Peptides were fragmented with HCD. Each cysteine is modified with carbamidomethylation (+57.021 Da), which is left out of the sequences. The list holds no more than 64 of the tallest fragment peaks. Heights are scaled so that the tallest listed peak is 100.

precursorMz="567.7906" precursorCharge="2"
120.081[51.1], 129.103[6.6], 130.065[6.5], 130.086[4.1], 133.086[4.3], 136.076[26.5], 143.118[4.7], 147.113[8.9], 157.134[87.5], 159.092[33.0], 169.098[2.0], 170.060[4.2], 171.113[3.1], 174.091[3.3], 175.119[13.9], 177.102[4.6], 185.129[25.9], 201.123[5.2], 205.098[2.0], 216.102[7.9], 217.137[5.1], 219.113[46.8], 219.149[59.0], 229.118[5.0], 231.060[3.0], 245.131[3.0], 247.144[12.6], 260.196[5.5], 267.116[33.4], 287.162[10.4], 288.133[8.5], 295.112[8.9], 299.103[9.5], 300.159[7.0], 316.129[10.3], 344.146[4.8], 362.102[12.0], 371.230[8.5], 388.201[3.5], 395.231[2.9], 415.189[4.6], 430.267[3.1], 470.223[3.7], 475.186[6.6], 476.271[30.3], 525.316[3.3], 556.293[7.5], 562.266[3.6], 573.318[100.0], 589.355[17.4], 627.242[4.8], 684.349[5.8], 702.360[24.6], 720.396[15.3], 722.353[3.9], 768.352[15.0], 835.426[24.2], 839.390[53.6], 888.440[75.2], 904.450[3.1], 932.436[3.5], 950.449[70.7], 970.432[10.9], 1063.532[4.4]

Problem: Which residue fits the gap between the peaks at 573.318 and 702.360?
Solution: The spacing comes out at 129.042. That corresponds to glutamate (E), residue mass 129.043.

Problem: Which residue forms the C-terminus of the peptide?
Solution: R (arginine).

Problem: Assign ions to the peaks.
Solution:
- 175.119: y1+ +R
- 573.318: y5+
- 287.162: y5++
- 702.360: y6+ +E
- 888.440: y7+ +W
- 247.144: b2+ +FV
- 562.266: b4+ +WE
- 388.201: y3-NH3+
- 556.293: y5-NH3+
- 684.349: y6-H2O+
- 219.149: a2+
- 169.098: PA internal
- 288.133: WE-CO internal
- 316.129: WE internal
- 120.081: Imm-F
- 159.092: Imm-W

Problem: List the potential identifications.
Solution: FVWEPAMVR
Estimated confidence: 0.99

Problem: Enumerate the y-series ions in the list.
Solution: y1, y5, y6 and y7.

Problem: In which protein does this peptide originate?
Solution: T-complex protein 1 subunit eta (CCT7, Q99832), residues 491 to 499.

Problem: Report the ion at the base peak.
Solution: The ion y5+ gives the peak at m/z 573.318; it corresponds to the last 5 residues (PAMVR), charge 1+.